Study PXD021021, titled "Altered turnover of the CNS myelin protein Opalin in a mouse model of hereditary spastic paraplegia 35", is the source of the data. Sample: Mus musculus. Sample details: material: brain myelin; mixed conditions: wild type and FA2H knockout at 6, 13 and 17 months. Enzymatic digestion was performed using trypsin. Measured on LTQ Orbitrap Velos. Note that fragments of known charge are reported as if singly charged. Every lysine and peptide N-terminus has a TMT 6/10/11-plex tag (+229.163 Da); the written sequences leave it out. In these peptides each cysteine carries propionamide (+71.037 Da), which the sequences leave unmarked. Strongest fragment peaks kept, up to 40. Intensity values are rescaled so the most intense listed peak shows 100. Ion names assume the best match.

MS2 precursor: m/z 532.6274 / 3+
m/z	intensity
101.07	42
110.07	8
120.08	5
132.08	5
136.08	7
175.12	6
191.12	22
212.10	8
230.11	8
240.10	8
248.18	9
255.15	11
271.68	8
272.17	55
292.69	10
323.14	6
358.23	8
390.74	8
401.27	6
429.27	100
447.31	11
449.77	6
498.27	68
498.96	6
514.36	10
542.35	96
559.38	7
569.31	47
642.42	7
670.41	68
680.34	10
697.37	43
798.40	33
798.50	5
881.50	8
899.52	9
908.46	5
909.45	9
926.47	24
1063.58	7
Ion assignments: 175.12 is y1 +R, 272.17 is y2 +P, 498.27 is y4 +PE, 569.31 is y5 +A, 697.37 is y6 +Q, 926.47 is y8 +QT, 358.23 is b2 +GA, 429.27 is b3 +A, 542.35 is b4 +L, 670.41 is b5 +Q, 899.52 is b7 +QT, 255.15 is y2-17, 680.34 is y6-17, 908.46 is y8-18, 909.45 is y8-17, 881.50 is b7-18, 401.27 is a3, 514.36 is a4, 642.42 is a5, 212.10 is int(QT-18), 230.11 is int(QT), 101.07 is Q immonium
Top candidate: GAALQQTQAPEPR
Certainty: 99%
Modifications: only the fixed ones
Theoretical neutral mass: 1594.8630 Da
Precursor error: -1.7 ppm
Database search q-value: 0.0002
Protein's organism: Mus musculus